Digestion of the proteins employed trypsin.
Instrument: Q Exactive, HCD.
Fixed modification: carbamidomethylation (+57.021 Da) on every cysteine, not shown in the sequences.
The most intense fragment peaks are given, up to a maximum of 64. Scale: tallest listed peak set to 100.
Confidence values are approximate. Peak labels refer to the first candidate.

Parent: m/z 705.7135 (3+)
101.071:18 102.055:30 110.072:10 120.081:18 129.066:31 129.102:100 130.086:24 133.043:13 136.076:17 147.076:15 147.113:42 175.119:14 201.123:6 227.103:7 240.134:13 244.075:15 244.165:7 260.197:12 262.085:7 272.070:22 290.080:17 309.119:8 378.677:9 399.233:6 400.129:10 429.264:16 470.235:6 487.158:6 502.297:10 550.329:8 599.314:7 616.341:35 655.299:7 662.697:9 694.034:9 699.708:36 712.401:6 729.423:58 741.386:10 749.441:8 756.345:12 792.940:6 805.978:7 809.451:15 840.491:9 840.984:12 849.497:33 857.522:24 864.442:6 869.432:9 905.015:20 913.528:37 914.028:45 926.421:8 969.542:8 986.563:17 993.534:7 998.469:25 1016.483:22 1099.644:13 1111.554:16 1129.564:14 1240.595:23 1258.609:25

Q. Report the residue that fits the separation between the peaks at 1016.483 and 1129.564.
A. The spacing comes out at 113.081. That corresponds to leucine or isoleucine (L/I), residue mass 113.084.

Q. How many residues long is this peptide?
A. The peptide is 17 residues long.

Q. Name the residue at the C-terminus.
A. Lysine [K].

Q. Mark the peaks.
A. 101.071 [imm(Q)] | 102.055 [a1] | 129.102 [y1-H2O] | 130.086 [y1-NH3] | 133.043 [imm(C(cam))] | 147.113 [y1] | 201.123 [SL internal] | 260.197 [y2] | 262.085 [a2] | 272.070 [b2-H2O] | 290.080 [b2] | 378.677 [b6-H2O^2+] | 399.233 [RLE internal] | 400.129 [b3-H2O] | 429.264 [y7^2+] | 470.235 [LNNQ internal] | 487.158 [b4-H2O] | 502.297 [y4] | 550.329 [y9^2+] | 599.314 [y5-NH3] | 616.341 [y5] | 662.697 [y16^3+] | 699.708 [precursor-H2O^3+] | 712.401 [y6-NH3] | 729.423 [y6] | 741.386 [b12-H2O^2+] | 749.441 [y12^2+] | 756.345 [b6-H2O] | 805.978 [y13^2+] | 840.491 [y7-NH3] | 840.984 [y14-NH3^2+] | 849.497 [y14^2+] | 857.522 [y7] | 864.442 [b14^2+] | 869.432 [b7-H2O] | 905.015 [y15-NH3^2+] | 913.528 [y15^2+] | 914.028 [y15^2+ M+1] | 969.542 [y8-NH3] | 986.563 [y8] | 993.534 [y16^2+] | 998.469 [b8-H2O] | 1016.483 [b8] | 1099.644 [y9] | 1111.554 [b9-H2O] | 1129.564 [b9] | 1240.595 [b10-H2O] | 1258.609 [b10]

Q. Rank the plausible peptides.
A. ECQSLRLELEKLNNQLK
How sure: confident, 99%